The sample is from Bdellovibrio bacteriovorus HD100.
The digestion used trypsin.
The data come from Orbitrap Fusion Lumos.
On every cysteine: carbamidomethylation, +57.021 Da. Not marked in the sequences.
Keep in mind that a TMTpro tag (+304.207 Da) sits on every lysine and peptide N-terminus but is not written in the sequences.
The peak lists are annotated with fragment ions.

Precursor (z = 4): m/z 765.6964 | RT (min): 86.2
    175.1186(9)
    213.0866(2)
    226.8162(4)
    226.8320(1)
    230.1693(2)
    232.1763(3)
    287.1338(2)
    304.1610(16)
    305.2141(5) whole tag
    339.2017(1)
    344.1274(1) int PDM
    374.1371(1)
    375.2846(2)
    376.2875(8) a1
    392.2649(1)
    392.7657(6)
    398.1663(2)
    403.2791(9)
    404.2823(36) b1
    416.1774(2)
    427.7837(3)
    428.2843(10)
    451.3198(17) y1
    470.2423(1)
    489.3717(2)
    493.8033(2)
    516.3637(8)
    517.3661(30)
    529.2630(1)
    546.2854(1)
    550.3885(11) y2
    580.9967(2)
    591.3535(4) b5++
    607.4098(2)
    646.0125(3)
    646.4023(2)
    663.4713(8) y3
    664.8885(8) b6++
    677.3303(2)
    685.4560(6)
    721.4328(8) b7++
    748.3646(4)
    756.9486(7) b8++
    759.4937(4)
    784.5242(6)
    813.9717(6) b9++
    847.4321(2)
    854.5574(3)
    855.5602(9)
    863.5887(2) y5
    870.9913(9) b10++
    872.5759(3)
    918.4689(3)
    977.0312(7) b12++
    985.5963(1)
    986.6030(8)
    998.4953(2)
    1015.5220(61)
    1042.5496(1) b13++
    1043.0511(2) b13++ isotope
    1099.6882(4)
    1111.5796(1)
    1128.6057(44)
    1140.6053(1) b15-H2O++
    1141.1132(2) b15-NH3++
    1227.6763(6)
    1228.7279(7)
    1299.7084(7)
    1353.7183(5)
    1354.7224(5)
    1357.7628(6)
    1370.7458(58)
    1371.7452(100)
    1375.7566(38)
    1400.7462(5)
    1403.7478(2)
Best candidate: VETDKFLANNPDMITVLVK, probability 99%
Formula: C120[13C]21H234N26[15N]6O39S | Calculated monoisotopic mass: 3058.7558 Da | Intensity explained: 21% | Bonds covered: 13 of 18 | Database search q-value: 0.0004 | Neutral mass: 3058.756 Da
Probable second peptide in the scan: VLPAVAMLEER (2+, m/z 766.44): 175.1186 y1; 304.1610 y2; 517.3661 b2; 546.2854 y4; 677.3303 y5; 685.4560 b4; 748.3646 y6; 784.5242 b5; 847.4321 y7; 855.5602 b6; 918.4689 y8; 986.6030 b7; 1015.5220 y9; 1099.6882 b8; 1128.6057 y10; 1228.7279 b9; 1357.7628 b10